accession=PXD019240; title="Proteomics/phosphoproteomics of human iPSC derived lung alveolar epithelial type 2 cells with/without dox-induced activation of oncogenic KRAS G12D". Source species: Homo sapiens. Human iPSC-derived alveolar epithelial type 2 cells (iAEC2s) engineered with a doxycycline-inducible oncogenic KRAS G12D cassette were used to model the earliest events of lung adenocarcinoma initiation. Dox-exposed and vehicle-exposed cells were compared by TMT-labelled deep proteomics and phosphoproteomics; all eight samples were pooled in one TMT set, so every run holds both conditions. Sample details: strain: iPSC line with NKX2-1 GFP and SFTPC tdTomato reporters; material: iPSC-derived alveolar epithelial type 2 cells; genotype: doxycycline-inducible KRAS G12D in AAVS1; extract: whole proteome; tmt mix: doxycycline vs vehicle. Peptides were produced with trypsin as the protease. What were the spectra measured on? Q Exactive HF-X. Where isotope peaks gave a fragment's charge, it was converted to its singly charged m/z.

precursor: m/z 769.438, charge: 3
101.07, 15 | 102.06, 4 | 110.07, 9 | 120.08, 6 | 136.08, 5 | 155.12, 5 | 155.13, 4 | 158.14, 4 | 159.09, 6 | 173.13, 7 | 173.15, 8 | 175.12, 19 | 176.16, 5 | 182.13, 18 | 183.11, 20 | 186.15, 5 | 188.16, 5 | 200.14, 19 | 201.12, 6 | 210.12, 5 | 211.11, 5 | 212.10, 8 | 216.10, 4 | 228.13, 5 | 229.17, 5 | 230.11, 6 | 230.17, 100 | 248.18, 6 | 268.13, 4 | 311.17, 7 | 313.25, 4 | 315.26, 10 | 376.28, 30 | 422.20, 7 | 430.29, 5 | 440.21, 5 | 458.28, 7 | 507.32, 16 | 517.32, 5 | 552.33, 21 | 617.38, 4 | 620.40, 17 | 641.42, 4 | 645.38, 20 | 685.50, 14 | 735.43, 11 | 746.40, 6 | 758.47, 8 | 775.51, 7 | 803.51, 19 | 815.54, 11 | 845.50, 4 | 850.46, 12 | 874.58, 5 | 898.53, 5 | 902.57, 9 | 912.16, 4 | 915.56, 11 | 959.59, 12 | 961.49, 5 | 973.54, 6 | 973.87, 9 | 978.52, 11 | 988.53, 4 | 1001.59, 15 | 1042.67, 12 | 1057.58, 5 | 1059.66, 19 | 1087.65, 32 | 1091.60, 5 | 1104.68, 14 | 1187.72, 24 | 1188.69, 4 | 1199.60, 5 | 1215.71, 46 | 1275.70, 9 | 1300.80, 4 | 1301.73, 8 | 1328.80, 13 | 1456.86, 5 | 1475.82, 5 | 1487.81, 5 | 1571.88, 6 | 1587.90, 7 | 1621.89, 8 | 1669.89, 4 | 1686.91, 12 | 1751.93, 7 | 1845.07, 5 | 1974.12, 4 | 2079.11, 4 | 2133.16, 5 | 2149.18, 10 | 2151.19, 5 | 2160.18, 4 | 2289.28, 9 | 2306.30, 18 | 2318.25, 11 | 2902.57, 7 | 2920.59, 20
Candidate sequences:
1. [TMT6plex]-SK[TMT6plex]EVGQQLQDDLMK[TMT6plex] [0.99]
Calculated monoisotopic mass: 2305.2920 Da | Bond coverage: 11 of 13 | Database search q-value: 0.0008 | Order not fixed by the main ion series: S1-E3
Assignments:
101.07 → imm Q
102.06 → imm E
230.17 → whole tag
376.28 → y1
507.32 → y2
620.40 → y3
735.43 → y4
775.51 → a3
803.51 → b3
850.46 → y5
874.58 → a4
902.57 → b4
959.59 → b5
961.49 → y6-NH3
978.52 → y6
1059.66 → a6
1087.65 → b6
1091.60 → y7
1187.72 → a7
1215.71 → b7
1300.80 → a8
1328.80 → b8
1456.86 → b9
1571.88 → b10
1669.89 → b11-NH3
1686.91 → b11
2306.30 → prec